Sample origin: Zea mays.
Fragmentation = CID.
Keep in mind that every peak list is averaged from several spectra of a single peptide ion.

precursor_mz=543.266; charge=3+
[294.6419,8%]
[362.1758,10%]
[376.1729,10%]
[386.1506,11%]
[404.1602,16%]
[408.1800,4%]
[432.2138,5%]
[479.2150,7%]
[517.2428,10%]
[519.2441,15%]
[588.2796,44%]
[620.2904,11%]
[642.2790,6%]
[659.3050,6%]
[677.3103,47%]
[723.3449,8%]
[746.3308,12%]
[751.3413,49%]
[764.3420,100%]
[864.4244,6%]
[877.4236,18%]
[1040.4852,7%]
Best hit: HEHIAYISGTSEQR (99%)
Mods: none; Molecular formula: C69H106N22O24; Calculated monoisotopic mass: 1626.7750 Da; Share of listed intensity explained: 93%; Order not fixed by the main ion series: H1-H3, E12-R14
Fragment ions: 294.6419 = b5++, 376.1729 = b6++, 386.1506 = b3-H2O, 404.1602 = b3, 432.2138 = y3, 517.2428 = b4, 519.2441 = y4, 588.2796 = b5, 620.2904 = y5, 659.3050 = y6-H2O, 677.3103 = y6, 723.3449 = a6, 746.3308 = y7-H2O, 751.3413 = b6, 764.3420 = y7, 864.4244 = b7, 877.4236 = y8, 1040.4852 = y9